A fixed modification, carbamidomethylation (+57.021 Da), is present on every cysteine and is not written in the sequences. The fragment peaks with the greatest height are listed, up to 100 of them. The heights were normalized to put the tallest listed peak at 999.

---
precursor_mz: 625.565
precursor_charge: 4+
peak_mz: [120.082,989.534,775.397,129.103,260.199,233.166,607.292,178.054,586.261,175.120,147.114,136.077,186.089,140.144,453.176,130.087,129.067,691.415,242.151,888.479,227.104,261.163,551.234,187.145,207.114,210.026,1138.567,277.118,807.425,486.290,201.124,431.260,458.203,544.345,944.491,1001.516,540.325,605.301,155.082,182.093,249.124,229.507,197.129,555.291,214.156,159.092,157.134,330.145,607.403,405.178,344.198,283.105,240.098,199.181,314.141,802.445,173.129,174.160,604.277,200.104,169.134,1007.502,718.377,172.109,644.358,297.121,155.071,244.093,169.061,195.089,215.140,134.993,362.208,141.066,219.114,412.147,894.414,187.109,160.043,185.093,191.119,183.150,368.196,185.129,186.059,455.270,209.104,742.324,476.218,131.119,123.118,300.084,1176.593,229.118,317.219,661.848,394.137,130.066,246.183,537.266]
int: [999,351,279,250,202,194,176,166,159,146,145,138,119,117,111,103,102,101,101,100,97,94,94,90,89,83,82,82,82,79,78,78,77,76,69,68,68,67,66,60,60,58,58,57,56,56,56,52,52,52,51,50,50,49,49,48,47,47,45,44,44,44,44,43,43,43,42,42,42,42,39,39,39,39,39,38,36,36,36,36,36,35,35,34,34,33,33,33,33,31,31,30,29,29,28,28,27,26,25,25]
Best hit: QAFEQFGQQLLAHGHYASPEIK
Confidence in the match: 99%
Modified residues: none
Molecular formula: C114H167N31O33
Theoretical neutral mass: 2498.2343 Da
Intensity explained: 37%
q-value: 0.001
From protein: Spectrin alpha chain, non-erythrocytic 1 (SPTAN1, Q13813)
Protein's organism: Homo sapiens
Precursor neutral mass: 2498.231 Da
Order not fixed by the main ion series: Q1-A2, F3-E4, F6-Q9, A17-S18, P19-E20
Assigned peaks: 120.082 (immonium F); 129.103 (y1-H2O); 260.199 (y2); 586.261 (b5-H2O); 147.114 (y1); 136.077 (immonium Y); 130.087 (y1-NH3); 1138.567 (y10); 807.425 (y7); 486.290 (y4); 458.203 (b4-H2O); 944.491 (y8); 1001.516 (y9); 605.301 (y11(2+)); 182.093 (b2-H2O); 330.145 (b3-NH3); 405.178 (int FEQ); 604.277 (b5); 200.104 (b2); 1007.502 (b18(2+)); 718.377 (y13(2+)); 172.109 (a2); 644.358 (y6); 476.218 (b4); 661.848 (y12(2+))

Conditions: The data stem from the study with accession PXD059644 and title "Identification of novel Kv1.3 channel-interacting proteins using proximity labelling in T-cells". Sample from Homo sapiens. The peptides result from digestion with trypsin. Note that the instrument was Q Exactive. Fragment peaks have been charge-reduced to 1+ wherever their charge could be determined.